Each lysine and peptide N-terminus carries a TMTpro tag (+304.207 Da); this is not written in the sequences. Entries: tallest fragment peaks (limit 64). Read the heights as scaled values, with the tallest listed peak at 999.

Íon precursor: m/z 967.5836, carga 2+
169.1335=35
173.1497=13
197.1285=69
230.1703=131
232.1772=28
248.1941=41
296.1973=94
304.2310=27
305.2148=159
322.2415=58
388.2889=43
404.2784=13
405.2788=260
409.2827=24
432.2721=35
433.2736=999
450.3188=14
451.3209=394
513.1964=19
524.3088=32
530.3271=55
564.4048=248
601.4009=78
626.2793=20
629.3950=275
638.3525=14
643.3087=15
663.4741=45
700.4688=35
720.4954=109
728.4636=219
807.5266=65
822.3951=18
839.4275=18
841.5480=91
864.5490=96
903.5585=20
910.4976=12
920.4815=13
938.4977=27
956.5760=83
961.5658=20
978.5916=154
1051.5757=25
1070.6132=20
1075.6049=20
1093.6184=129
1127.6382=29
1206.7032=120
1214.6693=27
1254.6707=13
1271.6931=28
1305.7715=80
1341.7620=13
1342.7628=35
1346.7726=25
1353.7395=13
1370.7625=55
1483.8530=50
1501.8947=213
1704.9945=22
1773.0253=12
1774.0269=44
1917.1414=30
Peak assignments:
ion	m/z
y1 +K	451.3209
y2 +I	564.4048
y3 +V	663.4741
y4 +G	720.4954
y5 +S	807.5266
y6 +G	864.5490
y7 +N	978.5916
y8 +D	1093.6184
y9 +I	1206.7032
y10 +V	1305.7715
y12 +PV	1501.8947
b1 +Q	433.2736
b2 +P	530.3271
b3 +V	629.3950
b4 +V	728.4636
b5 +I	841.5480
b6 +D	956.5760
b7 +N	1070.6132
b8 +G	1127.6382
b9 +S	1214.6693
b10 +G	1271.6931
b11 +V	1370.7625
b12 +I	1483.8530
y7-NH3	961.5658
y8-H2O	1075.6049
b10-NH3	1254.6707
b11-NH3	1353.7395
a1	405.2788
a3	601.4009
a4	700.4688
a11	1342.7628
PV-CO internal	169.1335
PV internal	197.1285
PVV internal	296.1973
PVVI internal	409.2827
PVVID internal	524.3088
PVVIDN internal	638.3525
cleaved tag	305.2148
Best candidate: QPVVIDNGSGVIK
Estimated confidence: 0.99
Competing matches: none
Chemical formula: C74[13C]14H150N18[15N]4O25
Monoisotopic mass: 1933.1494 Da
Mass error: +1.7 ppm
Matched intensity: 86%
Cleavages seen: 12 of 12
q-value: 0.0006
Peptide ends: one end was not made by the enzyme

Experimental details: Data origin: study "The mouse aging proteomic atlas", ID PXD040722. The analysed material came from Mus musculus. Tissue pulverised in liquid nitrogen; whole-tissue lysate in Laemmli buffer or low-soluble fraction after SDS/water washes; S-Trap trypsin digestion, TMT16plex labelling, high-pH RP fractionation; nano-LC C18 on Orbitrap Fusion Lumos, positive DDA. The sample: strain: C57BL/6J; genotype: wild type; mixed in run: ages 6, 15, 24 and 30 months. Peptides were generated by digestion with trypsin. Mass spectrometer: Orbitrap Fusion Lumos.